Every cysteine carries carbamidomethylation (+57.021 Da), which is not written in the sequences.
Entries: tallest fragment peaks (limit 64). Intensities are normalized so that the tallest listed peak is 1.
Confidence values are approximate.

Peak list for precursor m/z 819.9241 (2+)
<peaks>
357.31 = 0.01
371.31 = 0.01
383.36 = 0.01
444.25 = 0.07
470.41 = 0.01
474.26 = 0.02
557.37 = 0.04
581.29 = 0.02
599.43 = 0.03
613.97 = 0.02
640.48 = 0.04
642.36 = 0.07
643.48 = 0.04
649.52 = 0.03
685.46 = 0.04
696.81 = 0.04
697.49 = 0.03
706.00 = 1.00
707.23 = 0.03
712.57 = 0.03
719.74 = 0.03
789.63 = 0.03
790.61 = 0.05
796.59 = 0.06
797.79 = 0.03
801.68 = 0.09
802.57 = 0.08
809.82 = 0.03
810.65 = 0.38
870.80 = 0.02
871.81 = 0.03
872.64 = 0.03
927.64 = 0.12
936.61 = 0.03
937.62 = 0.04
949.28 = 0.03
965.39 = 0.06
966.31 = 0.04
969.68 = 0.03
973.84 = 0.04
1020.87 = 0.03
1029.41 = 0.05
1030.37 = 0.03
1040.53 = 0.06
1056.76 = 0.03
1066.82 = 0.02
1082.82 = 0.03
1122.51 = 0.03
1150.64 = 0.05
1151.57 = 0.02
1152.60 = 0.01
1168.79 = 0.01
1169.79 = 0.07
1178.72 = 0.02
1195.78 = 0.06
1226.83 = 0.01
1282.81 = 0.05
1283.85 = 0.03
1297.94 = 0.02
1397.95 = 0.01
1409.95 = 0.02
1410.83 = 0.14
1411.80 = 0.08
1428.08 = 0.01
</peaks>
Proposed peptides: {"LDIQELNQQISDSK[Label:13C(6)15N(2)]": "almost certain, 99%"}
Modified residues: a heavy SILAC label on K14; Molecular formula: C62[13C]6H115N17[15N]2O27; Calculated mass: 1637.8352 Da; Error: -0.9 ppm; From protein: Uncharacterized protein (NWMN_1435, A0A0H3K8Q2); Protein positions: 41-54; Neutral mass: 1637.834 Da; Residues the ladder does not order: L1-D2, N7-Q8, D12-K14
Fragment annotation: 706.00 -> y12++ | 810.65 -> precursor-H2O++ | 1410.83 -> y12 | 927.64 -> y8 | 1411.80 -> y12 isotope | 444.25 -> y4 | 1169.79 -> y10 | 1195.78 -> b10 | 796.59 -> y7-NH3 | 1040.53 -> y9 | 1282.81 -> b11 | 937.62 -> b8-NH3 | 557.37 -> y5 | 685.46 -> y6 | 936.61 -> b8-H2O | 712.57 -> b6 | 1283.85 -> b11 isotope | 599.43 -> b5 | 649.52 -> y11++ | 1082.82 -> b9 | 1178.72 -> b10-NH3 | 357.31 -> y3 | 470.41 -> b4

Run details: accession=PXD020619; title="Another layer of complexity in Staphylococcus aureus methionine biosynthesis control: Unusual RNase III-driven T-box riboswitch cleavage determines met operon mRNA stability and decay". Source species: Staphylococcus aureus subsp. aureus str. Newman. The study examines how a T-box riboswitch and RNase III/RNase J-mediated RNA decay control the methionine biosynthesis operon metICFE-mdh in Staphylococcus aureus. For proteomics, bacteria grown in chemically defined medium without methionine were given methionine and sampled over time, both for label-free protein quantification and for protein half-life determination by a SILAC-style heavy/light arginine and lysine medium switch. Conditions of this sample: strain: Newman; material: cells; medium: chemically defined medium without methionine; treatment: methionine addition after methionine deprivation; dose: 10 mM methionine. Proteolysis was carried out with trypsin. Fragment masses are of low resolution, good to about 0.5 m/z.